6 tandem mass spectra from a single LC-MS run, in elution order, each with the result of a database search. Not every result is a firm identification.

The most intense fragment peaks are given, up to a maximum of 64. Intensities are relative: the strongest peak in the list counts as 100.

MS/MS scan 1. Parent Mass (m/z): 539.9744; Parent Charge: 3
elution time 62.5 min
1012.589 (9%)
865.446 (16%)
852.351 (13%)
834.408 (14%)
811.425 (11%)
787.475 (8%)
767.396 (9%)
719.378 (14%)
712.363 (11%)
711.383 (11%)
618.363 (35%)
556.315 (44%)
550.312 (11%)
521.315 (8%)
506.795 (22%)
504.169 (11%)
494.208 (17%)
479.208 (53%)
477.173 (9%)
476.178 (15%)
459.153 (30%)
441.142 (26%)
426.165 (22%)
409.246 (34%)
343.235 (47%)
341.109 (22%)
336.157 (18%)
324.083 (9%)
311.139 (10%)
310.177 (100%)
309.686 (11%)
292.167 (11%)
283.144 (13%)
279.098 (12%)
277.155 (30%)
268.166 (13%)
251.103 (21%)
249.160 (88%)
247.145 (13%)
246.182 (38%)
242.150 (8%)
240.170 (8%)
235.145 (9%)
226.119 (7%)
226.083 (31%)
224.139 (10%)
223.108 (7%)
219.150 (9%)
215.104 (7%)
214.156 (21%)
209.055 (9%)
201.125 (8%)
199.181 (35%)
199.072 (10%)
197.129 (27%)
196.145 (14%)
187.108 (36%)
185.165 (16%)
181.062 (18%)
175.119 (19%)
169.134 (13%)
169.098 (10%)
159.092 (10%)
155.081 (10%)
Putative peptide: QIIYSPQNAKIDVK via the M+1 peak
ID confidence: 60%
Alternative assignments: anything else, probability 40%
Ions assigned: 246.18 -> y2, 787.48 -> y7, 1012.59 -> y9, 506.80 -> y9²⁺, 550.31 -> y10²⁺, 242.15 -> b2, 224.14 -> b2-H2O, 214.16 -> a2

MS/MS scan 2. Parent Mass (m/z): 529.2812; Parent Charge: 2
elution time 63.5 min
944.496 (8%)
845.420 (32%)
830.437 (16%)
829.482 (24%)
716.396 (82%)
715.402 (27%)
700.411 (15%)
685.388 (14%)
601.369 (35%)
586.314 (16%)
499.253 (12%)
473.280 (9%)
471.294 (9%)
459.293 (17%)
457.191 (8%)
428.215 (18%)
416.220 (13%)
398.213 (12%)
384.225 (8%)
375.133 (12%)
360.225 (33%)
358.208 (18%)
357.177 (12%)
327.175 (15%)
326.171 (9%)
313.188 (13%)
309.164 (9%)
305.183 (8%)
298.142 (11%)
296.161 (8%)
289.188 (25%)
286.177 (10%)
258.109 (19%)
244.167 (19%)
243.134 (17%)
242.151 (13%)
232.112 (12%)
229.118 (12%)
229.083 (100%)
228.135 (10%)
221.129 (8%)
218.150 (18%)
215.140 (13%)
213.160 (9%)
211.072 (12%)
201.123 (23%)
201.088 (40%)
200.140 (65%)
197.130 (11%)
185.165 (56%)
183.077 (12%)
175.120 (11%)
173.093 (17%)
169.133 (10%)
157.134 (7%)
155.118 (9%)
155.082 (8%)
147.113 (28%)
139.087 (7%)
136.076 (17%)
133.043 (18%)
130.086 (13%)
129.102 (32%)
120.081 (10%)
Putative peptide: (+42.01)-ADIDAAVAAAK
ID confidence: 85%
Alternative assignments: anything else, probability 15%
PTMs: acetylation on the N-terminus
Formula: C45H76N12O17
Bond coverage: 8 of 10
Protein match: Aldehyde dehydrogenase domain-containing protein (101740694, A0A8R2APB6)
Residues: 45-55
Residues the ladder does not order: A1-D2
Ions assigned: 147.11 -> y1, 218.15 -> y2, 289.19 -> y3, 360.23 -> y4, 459.29 -> y5, 601.37 -> y7, 716.40 -> y8, 829.48 -> y9, 229.08 -> b2, 457.19 -> b4, 129.10 -> y1-H2O, 130.09 -> y1-NH3, 200.14 -> y2-H2O, 201.12 -> y2-NH3, 211.07 -> b2-H2O, 201.09 -> a2, 242.15 -> internal AAV, 258.11 -> internal DAA, 313.19 -> internal AAVA, 357.18 -> internal DAAV

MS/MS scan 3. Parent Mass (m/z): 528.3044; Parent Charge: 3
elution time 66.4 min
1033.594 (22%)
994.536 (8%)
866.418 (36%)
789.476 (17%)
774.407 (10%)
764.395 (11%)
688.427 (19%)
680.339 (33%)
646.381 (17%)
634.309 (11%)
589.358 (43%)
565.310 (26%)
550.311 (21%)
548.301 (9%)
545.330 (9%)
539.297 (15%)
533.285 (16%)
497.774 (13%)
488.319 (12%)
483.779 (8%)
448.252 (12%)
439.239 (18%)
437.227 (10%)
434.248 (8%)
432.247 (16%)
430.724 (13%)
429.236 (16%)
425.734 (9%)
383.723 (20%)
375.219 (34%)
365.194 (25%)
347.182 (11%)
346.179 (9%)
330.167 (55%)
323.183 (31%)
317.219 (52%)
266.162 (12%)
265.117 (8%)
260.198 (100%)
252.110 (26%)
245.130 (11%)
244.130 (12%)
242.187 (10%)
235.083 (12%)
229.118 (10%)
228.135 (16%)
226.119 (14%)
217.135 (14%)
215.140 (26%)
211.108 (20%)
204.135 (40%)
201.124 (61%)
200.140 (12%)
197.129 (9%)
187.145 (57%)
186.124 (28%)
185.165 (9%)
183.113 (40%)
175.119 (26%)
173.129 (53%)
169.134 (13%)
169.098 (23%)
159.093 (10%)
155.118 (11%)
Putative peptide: LNHK(+57.02)PFTVTIDIK
ID confidence: 75%
Alternative assignments: anything else, probability 25%
Ions assigned: 260.20 -> y2, 589.36 -> y5, 688.43 -> y6, 789.48 -> y7, 1033.59 -> y9, 228.14 -> b2, 365.19 -> b3, 550.31 -> b4, 497.77 -> b8²⁺, 548.30 -> b9²⁺, 242.19 -> y2-H2O, 211.11 -> b2-NH3, 347.18 -> b3-H2O, 533.29 -> b4-NH3, 439.24 -> b7-H2O²⁺, 539.30 -> b9-H2O²⁺, 200.14 -> a2, 330.17 -> internal TID, 346.18 -> internal PFT, 429.24 -> internal VTID, 437.23 -> internal NHK(+57.02)

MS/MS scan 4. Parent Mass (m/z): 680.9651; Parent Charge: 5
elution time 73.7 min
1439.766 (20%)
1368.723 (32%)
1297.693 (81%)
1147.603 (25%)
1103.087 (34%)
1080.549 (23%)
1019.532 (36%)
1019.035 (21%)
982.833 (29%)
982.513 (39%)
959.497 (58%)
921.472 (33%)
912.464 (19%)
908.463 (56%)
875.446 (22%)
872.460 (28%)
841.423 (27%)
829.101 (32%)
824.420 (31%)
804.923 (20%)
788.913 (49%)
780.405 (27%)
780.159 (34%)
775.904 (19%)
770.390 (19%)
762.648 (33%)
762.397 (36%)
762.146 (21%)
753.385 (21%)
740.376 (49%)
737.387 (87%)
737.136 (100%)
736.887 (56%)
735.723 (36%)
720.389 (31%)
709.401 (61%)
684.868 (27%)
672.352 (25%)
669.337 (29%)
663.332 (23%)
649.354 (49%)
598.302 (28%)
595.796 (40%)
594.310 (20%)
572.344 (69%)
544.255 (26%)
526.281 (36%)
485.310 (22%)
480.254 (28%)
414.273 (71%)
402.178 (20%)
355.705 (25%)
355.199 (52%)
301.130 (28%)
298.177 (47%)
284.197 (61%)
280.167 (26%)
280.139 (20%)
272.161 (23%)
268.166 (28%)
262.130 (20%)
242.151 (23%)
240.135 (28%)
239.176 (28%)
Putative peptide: LAVATPVTYHAAPAPVTYHAAPAAVSYHSAPVAK via the M+1 peak
ID confidence: 90%
PTMs: none
Formula: C158H239N41O43
Bond coverage: 13 of 33
Protein match: Putative cuticle protein (BmorCPR95, C0H6T7)
Residues: 106-139
Residues the ladder does not order: L1-V3, A4-A12, P13-A14, P15-Y18, P22-V25, P31-K34
Ions assigned: 414.27 -> y4, 485.31 -> y5, 572.34 -> y6, 709.40 -> y7, 872.46 -> y8, 959.50 -> y9, 480.25 -> y9²⁺, 1297.69 -> y13, 649.35 -> y13²⁺, 1368.72 -> y14, 684.87 -> y14²⁺, 1439.77 -> y15, 720.39 -> y15²⁺, 788.91 -> y16²⁺, 526.28 -> y16³⁺, 1019.04 -> y20²⁺, 1103.09 -> y22²⁺, 735.72 -> y22³⁺, 284.20 -> b3, 780.41 -> y16-NH3²⁺, 912.46 -> y18-NH3²⁺, 240.14 -> internal AAP, 242.15 -> internal AVA, 268.17 -> internal APV, 272.16 -> internal VAT, 280.14 -> internal HAA, 280.17 -> internal TPV-H2O, 298.18 -> internal TPV, 301.13 -> internal YH, 355.20 -> internal SAPV, 402.18 -> internal TYH, 598.30 -> internal PVTYH, 669.34 -> internal PVTYHA, 1019.53 -> y20²⁺+i

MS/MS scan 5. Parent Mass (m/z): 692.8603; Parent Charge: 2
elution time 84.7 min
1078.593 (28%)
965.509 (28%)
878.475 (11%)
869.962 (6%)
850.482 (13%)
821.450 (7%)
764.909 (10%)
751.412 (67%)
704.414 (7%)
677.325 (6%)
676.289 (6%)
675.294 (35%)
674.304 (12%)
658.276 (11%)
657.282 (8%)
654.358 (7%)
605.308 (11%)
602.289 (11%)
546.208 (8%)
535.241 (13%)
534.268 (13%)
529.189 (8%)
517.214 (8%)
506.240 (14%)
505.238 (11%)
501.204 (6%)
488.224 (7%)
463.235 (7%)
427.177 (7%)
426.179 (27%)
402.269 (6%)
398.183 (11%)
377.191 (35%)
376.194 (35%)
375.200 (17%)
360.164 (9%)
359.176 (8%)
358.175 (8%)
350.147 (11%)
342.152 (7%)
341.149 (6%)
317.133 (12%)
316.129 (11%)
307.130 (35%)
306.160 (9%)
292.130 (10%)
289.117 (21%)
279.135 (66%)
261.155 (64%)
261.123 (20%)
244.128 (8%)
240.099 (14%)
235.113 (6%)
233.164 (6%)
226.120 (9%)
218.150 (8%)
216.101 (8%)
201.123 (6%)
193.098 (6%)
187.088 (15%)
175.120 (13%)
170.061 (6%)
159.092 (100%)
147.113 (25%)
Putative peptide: (+42.01)-TYLDVPHDLAAK
ID confidence: 85%
Alternative assignments: anything else, probability 15%
PTMs: acetylation on the N-terminus
Formula: C63H97N15O20
Bond coverage: 8 of 11
Residues the ladder does not order: T1-Y2, H7-D8, L9-A10
Ions assigned: 147.11 -> y1, 218.15 -> y2, 402.27 -> y4, 654.36 -> y6, 751.41 -> y7, 850.48 -> y8, 965.51 -> y9, 1078.59 -> y10, 307.13 -> b2, 535.24 -> b4, 201.12 -> y2-NH3, 289.12 -> b2-H2O, 279.14 -> a2, 350.15 -> internal PHD, 463.24 -> internal PHDL, 534.27 -> internal PHDLA, 605.31 -> internal PHDLAA

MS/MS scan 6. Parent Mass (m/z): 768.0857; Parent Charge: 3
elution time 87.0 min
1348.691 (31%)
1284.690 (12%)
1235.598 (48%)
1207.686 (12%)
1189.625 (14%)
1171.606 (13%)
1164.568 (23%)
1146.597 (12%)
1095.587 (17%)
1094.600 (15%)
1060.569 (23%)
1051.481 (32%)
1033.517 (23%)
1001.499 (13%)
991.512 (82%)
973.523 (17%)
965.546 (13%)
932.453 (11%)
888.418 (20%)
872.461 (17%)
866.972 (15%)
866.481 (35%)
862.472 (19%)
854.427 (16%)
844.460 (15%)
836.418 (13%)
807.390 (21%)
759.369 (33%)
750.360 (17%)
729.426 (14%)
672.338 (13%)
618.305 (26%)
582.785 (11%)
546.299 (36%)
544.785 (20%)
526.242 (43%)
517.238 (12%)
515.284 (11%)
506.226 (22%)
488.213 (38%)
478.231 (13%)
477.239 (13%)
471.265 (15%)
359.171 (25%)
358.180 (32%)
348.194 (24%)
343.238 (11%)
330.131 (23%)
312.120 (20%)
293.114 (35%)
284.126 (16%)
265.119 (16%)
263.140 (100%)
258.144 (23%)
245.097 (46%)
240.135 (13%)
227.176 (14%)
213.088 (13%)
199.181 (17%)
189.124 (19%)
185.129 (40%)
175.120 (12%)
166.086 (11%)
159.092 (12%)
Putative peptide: (+42.01)-EGTIKPDAIQIEVHLQNVQK
ID confidence: 35%
Alternative assignments: anything else, probability 65%
Ions assigned: 729.43 -> y6, 866.48 -> y7, 965.55 -> y8, 1094.60 -> y9, 1207.69 -> y10, 330.13 -> b3, 854.43 -> b8, 1095.59 -> b10, 258.14 -> y2-NH3, 471.27 -> y4-NH3, 312.12 -> b3-H2O, 836.42 -> b8-H2O

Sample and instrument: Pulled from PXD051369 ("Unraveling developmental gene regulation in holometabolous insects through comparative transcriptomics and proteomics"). This one is from Bombyx mori. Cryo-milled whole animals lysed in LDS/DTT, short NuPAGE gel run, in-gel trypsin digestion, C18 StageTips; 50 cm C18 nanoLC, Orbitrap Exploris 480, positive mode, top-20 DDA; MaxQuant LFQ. The proteins had been digested by trypsin. Mass spectrometer: Orbitrap Exploris 480. Fragmentation method: HCD.